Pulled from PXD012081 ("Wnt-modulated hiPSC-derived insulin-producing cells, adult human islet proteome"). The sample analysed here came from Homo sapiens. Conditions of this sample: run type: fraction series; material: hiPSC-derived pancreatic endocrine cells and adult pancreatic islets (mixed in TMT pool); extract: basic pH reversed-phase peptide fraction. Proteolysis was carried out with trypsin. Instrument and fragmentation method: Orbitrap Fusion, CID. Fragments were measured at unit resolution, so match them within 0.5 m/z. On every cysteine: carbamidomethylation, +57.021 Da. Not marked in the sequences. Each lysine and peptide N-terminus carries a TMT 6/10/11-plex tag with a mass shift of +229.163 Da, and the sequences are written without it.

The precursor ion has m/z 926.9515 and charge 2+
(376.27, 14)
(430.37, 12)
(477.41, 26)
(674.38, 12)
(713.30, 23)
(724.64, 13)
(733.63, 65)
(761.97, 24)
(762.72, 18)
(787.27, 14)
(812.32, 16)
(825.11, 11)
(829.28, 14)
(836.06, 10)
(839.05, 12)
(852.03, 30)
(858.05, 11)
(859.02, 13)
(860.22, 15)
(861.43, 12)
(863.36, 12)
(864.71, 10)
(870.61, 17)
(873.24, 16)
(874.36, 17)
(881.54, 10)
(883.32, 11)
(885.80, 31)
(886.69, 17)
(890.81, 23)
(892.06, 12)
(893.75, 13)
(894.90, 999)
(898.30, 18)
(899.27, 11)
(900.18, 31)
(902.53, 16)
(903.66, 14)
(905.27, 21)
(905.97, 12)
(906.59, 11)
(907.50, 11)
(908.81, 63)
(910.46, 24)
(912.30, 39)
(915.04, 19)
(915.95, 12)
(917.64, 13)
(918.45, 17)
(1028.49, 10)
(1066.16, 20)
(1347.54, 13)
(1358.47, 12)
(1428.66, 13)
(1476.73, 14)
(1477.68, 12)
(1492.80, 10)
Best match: M(+15.99)EASCLELALEGER - probable, 90%
Modifications: oxidation on M1
Cleavages seen: 0 of 13
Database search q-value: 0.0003
Order taken from the database: M1-R14
Assignments: no assignments